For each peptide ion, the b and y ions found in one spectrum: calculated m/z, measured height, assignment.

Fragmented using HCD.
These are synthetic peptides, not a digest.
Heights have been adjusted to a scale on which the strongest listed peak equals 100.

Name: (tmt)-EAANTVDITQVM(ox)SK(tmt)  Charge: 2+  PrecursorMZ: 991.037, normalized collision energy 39
359.213	87	b1
376.276	60	y1
430.250	65	b2
463.308	54	y2
501.287	50	b3
610.343	9	y3
615.330	55	b4
709.412	4	y4
716.378	45	b5
815.446	26	b6
837.470	3	y5
930.473	100	b7
938.518	6	y6
1043.557	21	b8
1051.602	2	y7
1144.605	12	b9
1166.629	1	y8
1272.663	11	b10
1371.732	7	b11

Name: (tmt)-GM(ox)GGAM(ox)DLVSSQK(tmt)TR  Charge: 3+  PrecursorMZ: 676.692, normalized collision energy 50
175.119	100	y1
276.167	21	y2
287.192	59	b1
381.245	12	y4++
424.761	14	y5++
434.227	7	b2
468.277	8	y6++
491.249	5	b3
517.811	8	y7++
548.270	20	b4
574.353	22	y8++
619.307	25	b5
631.867	4	y9++
633.424	11	y3
848.515	14	y5
881.369	3	b7
935.547	51	y6
1034.616	20	y7
1147.700	8	y8
1262.727	5	y9

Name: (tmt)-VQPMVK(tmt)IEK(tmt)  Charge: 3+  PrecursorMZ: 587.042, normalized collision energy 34
329.239	52	b1
376.276	21	y1
457.297	48	b2
488.334	13	y4++
505.318	18	y2
537.868	7	y5++
571.362	23	b6++
603.388	5	y6++
618.402	15	y3
627.904	12	b7++
651.915	100	y7++
685.390	5	b4
692.425	13	b8++
715.944	48	y8++
784.459	5	b5
1302.822	4	y7

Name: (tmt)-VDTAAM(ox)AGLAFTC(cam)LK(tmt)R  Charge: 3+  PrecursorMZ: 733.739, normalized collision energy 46
175.119	64	y1
266.692	2	y2++
323.234	5	y3++
329.239	45	b1
403.249	17	y4++
444.266	100	b2
453.773	3	y5++
527.307	15	y6++
532.377	7	y2
545.313	52	b3
562.826	10	y7++
616.350	81	b4
619.368	4	y8++
645.461	4	y3
647.879	6	y9++
683.397	16	y10++
687.387	82	b5
805.492	8	y4
834.423	5	b6
905.460	2	b7
906.539	11	y5
962.481	5	b8
1053.608	10	y6
1124.645	14	y7
1237.729	3	y8
1294.750	7	y9
1365.787	6	y10

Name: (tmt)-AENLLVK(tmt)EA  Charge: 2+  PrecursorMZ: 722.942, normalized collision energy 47
301.207	39	b1
430.250	51	b2
544.293	100	b3
576.355	23	y3
613.897	3	b7++
657.377	71	b4
675.424	14	y4
770.461	43	b5
788.508	7	y5
869.529	13	b6
901.592	2	y6
1015.635	1	y7
1144.677	1	y8

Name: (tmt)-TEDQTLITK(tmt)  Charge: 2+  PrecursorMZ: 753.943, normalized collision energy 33
331.218	28	b1
376.276	58	y1
460.260	30	b2
477.323	76	y2
575.287	100	b3
590.407	34	y3
703.346	17	b4
703.492	17	y4
804.394	18	b5
804.539	11	y5
917.478	19	b6
932.598	23	y6
1030.562	17	b7
1047.625	7	y7
1131.609	5	b8
1176.667	4	y8

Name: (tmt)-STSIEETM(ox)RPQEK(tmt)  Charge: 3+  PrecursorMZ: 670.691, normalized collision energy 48
317.202	53	b1
365.718	18	y4++
376.276	65	y1
418.250	35	b2
443.769	15	y5++
505.282	92	b3
618.366	70	b4
633.377	30	y3
730.430	100	y4
747.409	88	b5
876.451	30	b6
977.499	11	b7
1634.789	12	b12

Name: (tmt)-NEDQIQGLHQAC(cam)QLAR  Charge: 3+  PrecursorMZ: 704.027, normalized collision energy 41
175.119	27	y1
246.156	7	y2
344.213	4	b1
473.256	15	b2
487.299	3	y4
492.246	8	y8++
588.283	77	b3
632.828	8	b9++
647.329	13	y5
696.857	4	b10++
716.341	100	b4
718.366	51	y6
732.376	4	b11++
812.391	4	b12++
829.425	44	b5
846.425	58	y7
957.484	20	b6
983.484	36	y8
1014.505	35	b7
1096.568	4	y9
1127.589	11	b8
1153.589	22	y10
1281.648	9	y11

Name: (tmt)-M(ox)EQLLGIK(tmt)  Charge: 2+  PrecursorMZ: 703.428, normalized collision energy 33
376.276	100	y1
377.206	27	b1
489.360	23	y2
506.248	19	b2
546.381	95	y3
634.307	17	b3
659.465	63	y4
747.391	19	b4
772.549	24	y5
860.475	17	b5
900.608	16	y6
917.496	9	b6
1029.651	17	y7

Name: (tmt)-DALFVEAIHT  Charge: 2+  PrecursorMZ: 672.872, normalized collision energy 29
257.124	100	y2
345.197	5	b1
370.208	7	y3
416.234	4	b2
441.246	6	y4
529.318	10	b3
570.288	2	y5
613.343	44	b9++
676.387	23	b4
775.455	17	b5
904.498	25	b6
975.535	65	b7
1088.619	58	b8

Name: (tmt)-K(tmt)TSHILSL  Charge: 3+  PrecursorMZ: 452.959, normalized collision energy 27
132.102	3	y1
219.134	15	y2
332.218	2	y3
388.258	2	b3++
456.787	100	b4++
513.329	52	b5++
569.871	22	b6++
613.387	4	b7++